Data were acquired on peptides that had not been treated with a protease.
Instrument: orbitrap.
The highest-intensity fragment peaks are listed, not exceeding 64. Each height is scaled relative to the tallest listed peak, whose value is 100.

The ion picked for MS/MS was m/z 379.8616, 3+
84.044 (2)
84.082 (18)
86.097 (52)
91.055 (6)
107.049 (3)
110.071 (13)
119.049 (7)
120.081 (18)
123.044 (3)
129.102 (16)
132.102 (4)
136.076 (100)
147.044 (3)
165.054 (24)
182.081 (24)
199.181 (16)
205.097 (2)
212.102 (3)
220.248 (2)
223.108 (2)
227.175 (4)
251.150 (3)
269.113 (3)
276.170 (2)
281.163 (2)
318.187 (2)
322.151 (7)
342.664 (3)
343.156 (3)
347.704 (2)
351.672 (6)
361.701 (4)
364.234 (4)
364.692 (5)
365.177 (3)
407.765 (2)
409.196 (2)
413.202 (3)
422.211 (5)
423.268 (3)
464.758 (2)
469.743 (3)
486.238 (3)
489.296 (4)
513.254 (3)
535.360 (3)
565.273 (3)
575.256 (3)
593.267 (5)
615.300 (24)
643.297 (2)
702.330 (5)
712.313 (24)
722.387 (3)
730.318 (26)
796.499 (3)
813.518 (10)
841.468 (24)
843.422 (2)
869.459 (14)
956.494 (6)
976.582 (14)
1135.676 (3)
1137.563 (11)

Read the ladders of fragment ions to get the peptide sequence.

The uncharged mass of the precursor at m/z 379.8616 (3+) is 1136.563 Da.

b ions, from the N-terminus, starting at a proton (1.007):
b2 227.175: +226.168 = possibly L/I + L/I
b3 364.234: +137.059 = H
b ion 722.387: +358.153 = an unresolved gap
b ion 869.459: +147.072 = F
b ion 956.494: +87.035 = S
From the last b ion to the whole peptide (MH+, less water): 163.07 = Y

From these steps alone: [226.168 Da]H[358.153 Da]FSY.

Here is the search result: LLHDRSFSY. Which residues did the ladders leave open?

226.168 Da is LL, whose residues add up to 226.168.
358.153 Da is DRS, whose residues add up to 358.160.
The whole peptide comes to 1136.561 Da, against 1136.563 measured.

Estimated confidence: almost certain, 99%
Peak labels: y1 (182.081) | y2 (269.113) | b2 (227.175) | b3 (364.234) | b5 2+ (318.187) | b6 (722.387) | b6 2+ (361.701) | b7 (869.459) | b8 (956.494) | b8-H2O 2+ (469.743) | a2 (199.181) | a7 (841.468) | p (1137.563) | int LH (251.150) | int HDR (409.196) | immonium L/I (86.097) | immonium H (110.071) | immonium F (120.081) | immonium Y (136.076)